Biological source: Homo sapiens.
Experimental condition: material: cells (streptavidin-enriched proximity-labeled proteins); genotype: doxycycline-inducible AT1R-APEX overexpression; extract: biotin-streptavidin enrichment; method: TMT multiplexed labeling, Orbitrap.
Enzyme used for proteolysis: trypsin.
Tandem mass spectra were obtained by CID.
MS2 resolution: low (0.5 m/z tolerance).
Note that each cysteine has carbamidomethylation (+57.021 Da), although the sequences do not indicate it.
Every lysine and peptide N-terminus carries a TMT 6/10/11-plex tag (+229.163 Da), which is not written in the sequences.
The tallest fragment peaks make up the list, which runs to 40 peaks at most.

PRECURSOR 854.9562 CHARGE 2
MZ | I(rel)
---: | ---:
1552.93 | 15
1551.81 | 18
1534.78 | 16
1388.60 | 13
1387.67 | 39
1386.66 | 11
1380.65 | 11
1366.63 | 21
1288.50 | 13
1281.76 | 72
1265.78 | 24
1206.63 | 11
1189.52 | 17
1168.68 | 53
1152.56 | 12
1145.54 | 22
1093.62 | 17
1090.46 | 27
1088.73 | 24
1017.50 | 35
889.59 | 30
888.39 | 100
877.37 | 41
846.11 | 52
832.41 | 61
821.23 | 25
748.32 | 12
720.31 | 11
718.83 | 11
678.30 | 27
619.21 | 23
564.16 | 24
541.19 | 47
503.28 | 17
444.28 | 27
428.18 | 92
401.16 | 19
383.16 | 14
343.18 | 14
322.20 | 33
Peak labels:
mz,ion
619.21,y5
748.32,y6
877.37,y7
1093.62,y9
1206.63,y10
1366.63,y11
343.18,b1
503.28,b2
832.41,b5
1090.46,b7
1189.52,b8
1288.50,b9
1534.78,b11
846.11,parent-H2O++
Possible peptides:
* LCLTDEEVVFVR (0.90)
Error: -5.3 ppm; Matched intensity: 30%; Backbone bonds with an ion: 9 of 11; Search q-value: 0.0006; Source protein: Insulin receptor substrate 4 (IRS4, O14654); Protein positions: 256-267; Protein's organism: Homo sapiens; Observed mass: 1707.898 Da